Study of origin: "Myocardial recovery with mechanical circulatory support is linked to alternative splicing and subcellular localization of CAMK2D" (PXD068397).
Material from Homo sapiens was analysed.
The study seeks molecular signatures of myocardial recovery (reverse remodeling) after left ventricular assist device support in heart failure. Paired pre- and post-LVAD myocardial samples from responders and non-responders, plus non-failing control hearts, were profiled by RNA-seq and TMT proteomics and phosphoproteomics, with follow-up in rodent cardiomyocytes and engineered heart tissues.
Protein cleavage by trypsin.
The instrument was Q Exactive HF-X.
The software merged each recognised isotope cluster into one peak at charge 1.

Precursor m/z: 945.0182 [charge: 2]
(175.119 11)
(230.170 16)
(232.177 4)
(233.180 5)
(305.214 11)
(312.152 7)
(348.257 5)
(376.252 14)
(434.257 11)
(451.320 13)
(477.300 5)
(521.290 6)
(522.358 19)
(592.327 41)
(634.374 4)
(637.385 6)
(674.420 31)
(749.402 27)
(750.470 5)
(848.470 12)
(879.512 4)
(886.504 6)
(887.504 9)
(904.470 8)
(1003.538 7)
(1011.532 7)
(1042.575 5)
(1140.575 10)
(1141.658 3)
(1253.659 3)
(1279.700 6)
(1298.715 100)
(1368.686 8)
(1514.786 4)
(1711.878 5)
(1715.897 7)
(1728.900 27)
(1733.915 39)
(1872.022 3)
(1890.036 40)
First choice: [TMTpro]-ATDPSQVPDVISSIR (99%)
Modifications: a TMTpro tag on the N-terminus | Calculated mass: 1888.0226 Da | Precursor error: -0.4 ppm | Taxon: Homo sapiens | Precursor neutral mass: 1888.022 Da
Assigned peaks:
592.327  b(3)
674.420  y(6)
376.252  b(1)
305.214  tag ion
175.119  y(1)
904.470  b(6)
1003.538  b(7)
1279.700  y(12)-18
886.504  y(8)
348.257  a(1)
477.300  b(2)